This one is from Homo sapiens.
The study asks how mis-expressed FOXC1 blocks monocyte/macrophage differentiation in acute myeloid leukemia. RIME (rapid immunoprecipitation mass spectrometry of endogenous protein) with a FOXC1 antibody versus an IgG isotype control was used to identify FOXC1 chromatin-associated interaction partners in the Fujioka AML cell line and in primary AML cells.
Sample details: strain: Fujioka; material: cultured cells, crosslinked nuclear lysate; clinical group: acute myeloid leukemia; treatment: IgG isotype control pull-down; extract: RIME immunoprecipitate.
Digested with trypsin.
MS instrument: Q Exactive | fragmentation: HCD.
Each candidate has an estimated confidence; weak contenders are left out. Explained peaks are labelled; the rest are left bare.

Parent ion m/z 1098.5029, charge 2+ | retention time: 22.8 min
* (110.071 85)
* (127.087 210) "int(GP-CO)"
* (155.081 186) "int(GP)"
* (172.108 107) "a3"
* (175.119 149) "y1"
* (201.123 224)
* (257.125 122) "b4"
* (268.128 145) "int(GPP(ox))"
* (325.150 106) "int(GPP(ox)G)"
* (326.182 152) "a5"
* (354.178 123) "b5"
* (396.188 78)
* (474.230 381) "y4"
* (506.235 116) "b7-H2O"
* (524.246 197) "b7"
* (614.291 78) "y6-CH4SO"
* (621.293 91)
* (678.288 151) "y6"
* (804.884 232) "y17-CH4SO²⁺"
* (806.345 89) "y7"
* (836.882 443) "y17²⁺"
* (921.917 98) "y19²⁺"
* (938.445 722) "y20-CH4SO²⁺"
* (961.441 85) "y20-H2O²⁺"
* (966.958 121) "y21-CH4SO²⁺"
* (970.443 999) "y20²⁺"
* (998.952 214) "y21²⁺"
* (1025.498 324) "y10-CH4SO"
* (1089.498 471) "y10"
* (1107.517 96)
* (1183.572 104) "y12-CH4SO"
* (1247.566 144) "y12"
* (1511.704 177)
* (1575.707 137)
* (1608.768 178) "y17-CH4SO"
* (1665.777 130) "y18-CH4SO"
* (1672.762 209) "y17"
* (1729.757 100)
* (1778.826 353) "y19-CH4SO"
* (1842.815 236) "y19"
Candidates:
1) GAAGPP(ox)GP(ox)P(ox)GAAGTP(ox)GLQGM(ox)P(ox)GER - 0.40
Neutral mass: 2194.991 Da